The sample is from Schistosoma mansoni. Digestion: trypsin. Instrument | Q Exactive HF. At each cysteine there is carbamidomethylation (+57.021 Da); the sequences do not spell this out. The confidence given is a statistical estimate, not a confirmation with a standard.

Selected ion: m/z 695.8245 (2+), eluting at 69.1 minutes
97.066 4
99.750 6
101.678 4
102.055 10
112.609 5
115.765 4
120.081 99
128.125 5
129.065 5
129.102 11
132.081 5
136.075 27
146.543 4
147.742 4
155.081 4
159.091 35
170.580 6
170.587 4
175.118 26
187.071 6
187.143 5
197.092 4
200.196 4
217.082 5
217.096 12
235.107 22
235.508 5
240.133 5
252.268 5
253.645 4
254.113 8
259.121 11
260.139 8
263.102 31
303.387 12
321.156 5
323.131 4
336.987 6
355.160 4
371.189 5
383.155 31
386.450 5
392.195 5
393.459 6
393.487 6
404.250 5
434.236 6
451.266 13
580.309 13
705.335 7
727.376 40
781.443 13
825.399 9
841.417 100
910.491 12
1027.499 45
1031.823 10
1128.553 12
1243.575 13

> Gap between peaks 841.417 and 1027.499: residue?
The step is 186.082; tryptophan (W) has residue mass 186.079 and matches it.

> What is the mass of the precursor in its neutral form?
That works out to 1389.634 Da: (m/z − 1.00728) × 2.

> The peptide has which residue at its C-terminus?
It is arginine (R).

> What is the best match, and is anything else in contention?
FDTWNFELYR
Reliability: 99%

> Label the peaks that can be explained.
E immonium: 102.055
F immonium: 120.081
Y immonium: 136.075
W immonium: 159.091
y1: 175.118
internal DT: 217.082
a2: 235.107
b2: 263.102
y2-NH3: 321.156
y3-NH3: 434.236
y3: 451.266
y4: 580.309
y5: 727.376
y6: 841.417
y7: 1027.499
y8: 1128.553
y9: 1243.575

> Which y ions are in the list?
y1, y3, y4, y5, y6, y7, y8 and y9.

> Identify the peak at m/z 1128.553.
Identity of m/z 1128.553: y8 - the last 8 residues (TWNFELYR), charge 1+.

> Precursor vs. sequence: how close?
Error in ppm: -0.6 (calculated m/z 695.8250).